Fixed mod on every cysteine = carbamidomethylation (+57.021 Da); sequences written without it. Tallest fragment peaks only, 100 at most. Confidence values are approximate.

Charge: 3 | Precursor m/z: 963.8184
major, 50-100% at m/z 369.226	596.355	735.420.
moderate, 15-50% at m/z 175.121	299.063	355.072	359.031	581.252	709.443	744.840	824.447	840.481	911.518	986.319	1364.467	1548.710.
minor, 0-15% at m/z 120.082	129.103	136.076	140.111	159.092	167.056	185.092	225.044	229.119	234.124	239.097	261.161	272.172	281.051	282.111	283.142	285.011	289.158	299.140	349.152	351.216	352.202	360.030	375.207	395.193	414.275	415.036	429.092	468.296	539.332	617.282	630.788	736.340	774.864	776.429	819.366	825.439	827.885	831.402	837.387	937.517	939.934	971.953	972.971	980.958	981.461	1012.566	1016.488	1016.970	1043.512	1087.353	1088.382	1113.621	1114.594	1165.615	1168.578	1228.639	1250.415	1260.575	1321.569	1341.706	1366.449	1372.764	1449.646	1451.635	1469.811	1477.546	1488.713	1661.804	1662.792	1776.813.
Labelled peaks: imm F at 120.08, imm Y at 136.08, y1 at 175.12, int. LD at 229.12, b2 at 261.16, y2 at 272.17, y3-18 at 351.22, y3-17 at 352.20, y3 at 369.23, y4 at 468.30, y5 at 539.33, y6 at 596.36, y7 at 709.44, b13(2+) at 774.86, y15-17(2+) at 776.43, b14(2+) at 831.40, y8 at 840.48, y9 at 911.52, b17-18(2+) at 980.96, b17-17(2+) at 981.46, y10 at 1012.57, b18-18(2+) at 1016.49, b18-17(2+) at 1016.97, b9 at 1043.51, y11 at 1113.62, y12 at 1228.64, y13 at 1341.71, b12 at 1449.65, b13 at 1548.71, b14 at 1661.80, b15 at 1776.81
Top candidate: FIPS[Formyl]NTFAHYDQVLDTTAMLGAVPPR
Confidence: 50%
Not ruled out: FIPSNT[Formyl]FAHYDQVLDTTAMLGAVPPR (prob. 15%); [Formyl]-FIPSNTFAHYDQVLDTTAMLGAVPPR (prob. 15%)
Neutral mass: 2888.433 Da

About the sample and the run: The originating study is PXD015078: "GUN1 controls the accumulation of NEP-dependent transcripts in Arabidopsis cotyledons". Sample species: Arabidopsis thaliana. Proteins were cut into peptides with trypsin. MS instrument: Q Exactive.